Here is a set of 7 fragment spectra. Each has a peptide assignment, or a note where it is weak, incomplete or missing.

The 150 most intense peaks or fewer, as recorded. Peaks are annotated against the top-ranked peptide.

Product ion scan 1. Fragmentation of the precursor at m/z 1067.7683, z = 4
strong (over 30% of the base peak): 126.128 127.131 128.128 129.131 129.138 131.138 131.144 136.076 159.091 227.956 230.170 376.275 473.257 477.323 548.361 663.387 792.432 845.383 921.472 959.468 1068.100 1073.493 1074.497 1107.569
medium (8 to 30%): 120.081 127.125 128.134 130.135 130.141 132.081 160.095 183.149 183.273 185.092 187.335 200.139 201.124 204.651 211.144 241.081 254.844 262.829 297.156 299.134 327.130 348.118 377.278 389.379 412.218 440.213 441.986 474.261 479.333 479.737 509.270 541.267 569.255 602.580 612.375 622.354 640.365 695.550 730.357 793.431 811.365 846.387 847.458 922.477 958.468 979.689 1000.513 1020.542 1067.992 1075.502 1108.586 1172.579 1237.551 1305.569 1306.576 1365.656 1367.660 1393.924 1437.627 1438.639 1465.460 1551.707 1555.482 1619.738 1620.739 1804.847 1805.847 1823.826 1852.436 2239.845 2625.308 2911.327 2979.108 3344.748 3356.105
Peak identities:
126.128: reporter ion
127.125: reporter ion
127.131: reporter ion
128.128: reporter ion
128.134: reporter ion
129.131: reporter ion
129.138: reporter ion
130.135: reporter ion
130.141: reporter ion
131.138: reporter ion
131.144: reporter ion
136.076: immonium Y
159.091: immonium W
160.095: immonium W isotope
183.149: internal-PI-CO
201.124: internal-IS
211.144: internal-PI
230.170: tag ion
327.130: internal-PDN
376.275: y1
377.278: y1 isotope
440.213: internal-LPDN
473.257: b3
474.261: b3 isotope
477.323: y2
548.361: y3
569.255: internal-PDNLE
663.387: y4
730.357: b5
792.432: y5
793.431: y5 isotope
845.383: b6
846.387: b6 isotope
921.472: y6
922.477: y6 isotope
958.468: b7
959.468: y15 2+
1020.542: y7
1073.493: b8
1074.497: b8 isotope
1075.502: b8 2nd isotope
1107.569: y8
1305.569: b10-H2O
1306.576: b10-H2O isotope
1365.656: y10
1437.627: b11
1438.639: b11 isotope
1619.738: b13-H2O
1620.739: b13-H2O isotope
1804.847: y14
1805.847: y14 isotope
1823.826: b14
Match: [+229.1629]-AGDEQDIDYSNISWPITGGTLPDNLEESVEEDATK[+229.1629] with an M+1 precursor
Chance of being right: 0.98
Next best: none in contention

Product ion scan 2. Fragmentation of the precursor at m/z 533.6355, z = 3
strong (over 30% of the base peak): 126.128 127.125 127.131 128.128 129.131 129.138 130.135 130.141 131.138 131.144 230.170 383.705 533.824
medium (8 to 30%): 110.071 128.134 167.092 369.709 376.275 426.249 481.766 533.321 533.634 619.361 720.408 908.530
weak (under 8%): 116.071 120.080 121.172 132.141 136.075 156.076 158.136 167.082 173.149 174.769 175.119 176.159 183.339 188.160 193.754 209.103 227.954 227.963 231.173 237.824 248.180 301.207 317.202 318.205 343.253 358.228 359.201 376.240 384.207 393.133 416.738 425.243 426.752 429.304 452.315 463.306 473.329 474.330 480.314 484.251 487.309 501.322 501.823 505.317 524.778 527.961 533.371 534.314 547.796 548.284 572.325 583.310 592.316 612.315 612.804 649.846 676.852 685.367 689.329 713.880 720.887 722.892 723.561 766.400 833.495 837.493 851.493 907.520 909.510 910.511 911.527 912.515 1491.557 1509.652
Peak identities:
110.071: immonium H
126.128: reporter ion
127.125: reporter ion
127.131: reporter ion
128.128: reporter ion
128.134: reporter ion
129.131: reporter ion
129.138: reporter ion
130.135: reporter ion
130.141: reporter ion
131.138: reporter ion
131.144: reporter ion
132.141: reporter ion isotope
230.170: tag ion
231.173: tag ion isotope
301.207: b1
358.228: b2
376.275: y1
383.705: b5 2+
384.207: b5 2+ isotope
429.304: a3
481.766: b7-H2O 2+
487.309: y2-H2O
505.317: y2
527.961: parent-NH3 3+
533.634: parent 3+
547.796: b8 2+
572.325: b4
612.315: b9 2+
619.361: y3
649.846: y9 2+
720.408: y4
766.400: b5
833.495: y5
Match: [+229.1629]-AGVDH[+57.0215]ITNEK[+229.1629]
Chance of being right: 0.75
Next best: something unlisted, probability 0.25

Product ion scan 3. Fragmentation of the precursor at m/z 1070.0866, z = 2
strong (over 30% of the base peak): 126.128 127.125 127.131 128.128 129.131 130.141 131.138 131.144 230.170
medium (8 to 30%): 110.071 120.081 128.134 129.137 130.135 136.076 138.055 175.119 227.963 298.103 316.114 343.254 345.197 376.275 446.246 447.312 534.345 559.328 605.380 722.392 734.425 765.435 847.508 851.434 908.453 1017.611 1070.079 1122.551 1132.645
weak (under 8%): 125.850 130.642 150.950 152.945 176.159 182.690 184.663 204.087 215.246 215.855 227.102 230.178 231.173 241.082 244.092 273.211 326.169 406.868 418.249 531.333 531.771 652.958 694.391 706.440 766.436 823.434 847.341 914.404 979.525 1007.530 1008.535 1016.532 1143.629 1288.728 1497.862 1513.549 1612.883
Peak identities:
126.128: reporter ion
127.125: reporter ion
127.131: reporter ion
128.128: reporter ion
128.134: reporter ion
129.131: reporter ion
129.137: reporter ion
130.135: reporter ion
130.141: reporter ion
131.138: reporter ion
131.144: reporter ion
136.076: immonium Y
230.170: tag ion
231.173: tag ion isotope
345.197: b1
376.275: y1
418.249: a2
446.246: b2
447.312: y2
531.333: a3
534.345: y3
559.328: b3
605.380: y4
722.392: b4
734.425: y5
823.434: a5
847.508: y6
851.434: b5
908.453: b6
979.525: a7
1007.530: b7
1008.535: b7 isotope
1017.611: y8
1070.079: parent 2+
1122.551: b8
1132.645: y9
1288.728: y11
Match: [+229.1629]-DTLYEGVN[+0.9840]GLLEASAK[+229.1629]
Chance of being right: 0.99
Next best: none in contention

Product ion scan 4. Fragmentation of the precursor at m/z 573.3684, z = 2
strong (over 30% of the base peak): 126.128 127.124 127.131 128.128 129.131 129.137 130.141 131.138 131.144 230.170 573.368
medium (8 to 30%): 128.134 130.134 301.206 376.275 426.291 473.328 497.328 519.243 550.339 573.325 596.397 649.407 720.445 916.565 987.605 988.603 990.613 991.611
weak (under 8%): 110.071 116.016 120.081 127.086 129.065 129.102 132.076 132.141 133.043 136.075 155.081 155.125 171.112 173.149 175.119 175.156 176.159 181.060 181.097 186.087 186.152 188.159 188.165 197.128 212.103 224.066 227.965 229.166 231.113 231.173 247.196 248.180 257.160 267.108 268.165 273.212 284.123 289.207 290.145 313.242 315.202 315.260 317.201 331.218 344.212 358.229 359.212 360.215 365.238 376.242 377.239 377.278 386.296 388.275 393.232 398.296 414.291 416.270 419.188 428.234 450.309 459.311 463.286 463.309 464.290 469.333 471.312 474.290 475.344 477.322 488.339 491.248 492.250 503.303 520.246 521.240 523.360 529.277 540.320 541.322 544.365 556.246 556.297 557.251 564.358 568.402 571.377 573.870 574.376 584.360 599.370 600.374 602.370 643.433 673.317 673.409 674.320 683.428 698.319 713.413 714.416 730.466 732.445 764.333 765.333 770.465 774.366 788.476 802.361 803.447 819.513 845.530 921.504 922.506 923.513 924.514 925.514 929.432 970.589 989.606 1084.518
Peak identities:
126.128: reporter ion
127.124: reporter ion
127.131: reporter ion
128.128: reporter ion
128.134: reporter ion
129.131: reporter ion
129.137: reporter ion
130.134: reporter ion
130.141: reporter ion
131.138: reporter ion
131.144: reporter ion
132.141: reporter ion isotope
230.170: tag ion
231.173: tag ion isotope
376.275: y1
377.278: y1 isotope
398.296: a2
426.291: b2
463.309: y2
469.333: a3
497.328: b3
550.339: y3
564.358: parent-H2O 2+
568.402: a4
573.368: parent 2+
573.870: parent 2+ isotope
574.376: parent 2+ 2nd isotope
596.397: b4
649.407: y4
683.428: b5
720.445: y5
770.465: b6
819.513: y6
Match: [+229.1629]-PVAVSSK[+229.1629]
Chance of being right: 0.90
Next best: none in contention

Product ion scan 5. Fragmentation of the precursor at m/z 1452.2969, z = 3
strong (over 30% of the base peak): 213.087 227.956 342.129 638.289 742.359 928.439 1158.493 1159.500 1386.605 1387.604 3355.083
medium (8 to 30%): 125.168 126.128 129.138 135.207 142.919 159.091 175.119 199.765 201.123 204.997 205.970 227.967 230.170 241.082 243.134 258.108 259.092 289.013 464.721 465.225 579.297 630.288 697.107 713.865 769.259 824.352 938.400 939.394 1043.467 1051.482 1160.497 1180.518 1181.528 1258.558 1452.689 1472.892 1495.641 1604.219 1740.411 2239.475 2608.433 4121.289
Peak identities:
126.128: reporter ion
129.138: reporter ion
159.091: immonium W
175.119: y1
213.087: internal-PD
230.170: tag ion
241.082: internal-EE-H2O
243.134: internal-EL
258.108: internal-EQ
259.092: internal-EE
342.129: internal-EPD
579.297: b3
638.289: y5
742.359: b4
824.352: y7
928.439: b5
938.400: y8
1043.467: b6
1051.482: y9
1158.493: b7
1159.500: b7 isotope
1160.497: b7 2nd isotope
1180.518: y10
1181.528: y10 isotope
1386.605: b9
1387.604: b9 isotope
1495.641: y12
Match: [+229.1629]-FSDYWDDVELEQVEEGAEPDEFWEELNGEGQYDR with an M+1 precursor
Chance of being right: 0.90
Next best: none in contention

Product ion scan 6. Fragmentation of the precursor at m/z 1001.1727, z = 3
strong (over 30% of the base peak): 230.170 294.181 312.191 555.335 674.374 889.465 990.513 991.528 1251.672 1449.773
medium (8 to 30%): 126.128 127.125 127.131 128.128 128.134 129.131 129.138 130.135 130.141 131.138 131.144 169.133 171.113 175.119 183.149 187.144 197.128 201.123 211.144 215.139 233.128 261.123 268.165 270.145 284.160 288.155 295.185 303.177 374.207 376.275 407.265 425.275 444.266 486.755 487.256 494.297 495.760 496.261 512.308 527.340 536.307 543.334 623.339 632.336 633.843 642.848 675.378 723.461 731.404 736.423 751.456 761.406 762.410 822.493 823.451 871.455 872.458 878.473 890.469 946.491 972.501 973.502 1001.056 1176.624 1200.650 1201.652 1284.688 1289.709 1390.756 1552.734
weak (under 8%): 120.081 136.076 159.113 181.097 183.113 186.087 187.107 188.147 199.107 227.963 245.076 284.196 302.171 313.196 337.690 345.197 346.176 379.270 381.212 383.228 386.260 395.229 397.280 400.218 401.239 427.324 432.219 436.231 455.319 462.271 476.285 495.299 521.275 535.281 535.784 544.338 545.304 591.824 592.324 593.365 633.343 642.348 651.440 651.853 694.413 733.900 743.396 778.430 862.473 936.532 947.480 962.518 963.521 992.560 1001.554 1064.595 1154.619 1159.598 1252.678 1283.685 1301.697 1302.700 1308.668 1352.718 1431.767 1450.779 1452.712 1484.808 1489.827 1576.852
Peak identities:
120.081: immonium F
126.128: reporter ion
127.125: reporter ion
127.131: reporter ion
128.128: reporter ion
128.134: reporter ion
129.131: reporter ion
129.138: reporter ion
130.135: reporter ion
130.141: reporter ion
131.138: reporter ion
131.144: reporter ion
136.076: immonium Y
175.119: y1
230.170: tag ion
268.165: internal-PVA
303.177: y2
374.207: internal-PYL
432.219: y3
521.275: internal-PYLF
527.340: a2
545.304: y4
555.335: b2
632.336: y5
633.343: y5 isotope
723.461: a4
731.404: y6
751.456: b4
822.493: b5
878.473: y7
936.532: b6
1064.595: b7
1154.619: y9
1251.672: y10
1252.678: y10 isotope
1308.668: b9
1352.718: y11
1431.767: y12-H2O
1449.773: y12
1450.779: y12 isotope
1552.734: b11
Match: [+229.1629]-PK[+100.0160]PVANQEDEDPTPYLFVSLEQR
Chance of being right: 0.90
Next best: none in contention

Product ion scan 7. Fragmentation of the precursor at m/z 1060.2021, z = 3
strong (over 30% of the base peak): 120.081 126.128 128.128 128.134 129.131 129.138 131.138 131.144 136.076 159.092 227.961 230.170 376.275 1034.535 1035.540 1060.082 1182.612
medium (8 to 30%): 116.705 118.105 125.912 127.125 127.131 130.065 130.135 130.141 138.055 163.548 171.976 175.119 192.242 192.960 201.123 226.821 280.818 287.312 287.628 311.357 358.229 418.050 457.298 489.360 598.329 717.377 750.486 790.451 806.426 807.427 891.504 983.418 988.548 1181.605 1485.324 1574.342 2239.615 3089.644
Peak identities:
120.081: immonium F
126.128: reporter ion
127.125: reporter ion
127.131: reporter ion
128.128: reporter ion
128.134: reporter ion
129.131: reporter ion
129.138: reporter ion
130.135: reporter ion
130.141: reporter ion
131.138: reporter ion
131.144: reporter ion
136.076: immonium Y
159.092: immonium W
230.170: tag ion
358.229: b1
376.275: y1
457.298: b2
489.360: y2
790.451: y5
806.426: b5
807.427: b5 isotope
891.504: y6
988.548: y7
1034.535: b7
1035.540: b7 isotope
1181.605: b8
1182.612: b8 isotope
Match: [+229.1629]-QVFSDLDFIGWYTTGDNPTADDIK[+229.1629] with an M+2 precursor
Chance of being right: 0.90
Next best: none in contention

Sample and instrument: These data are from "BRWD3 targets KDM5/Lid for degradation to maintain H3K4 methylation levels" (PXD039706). Origin (species): Drosophila melanogaster. Sample conditions: material: embryos; time: 18-24 h after egg laying; extract: anti-HA immunoprecipitation; mixed conditions: BRWD3-HA IP and Oregon-R control IP, 3 replicates each. The proteins underwent trypsin digestion. These are HCD spectra acquired on Orbitrap Fusion.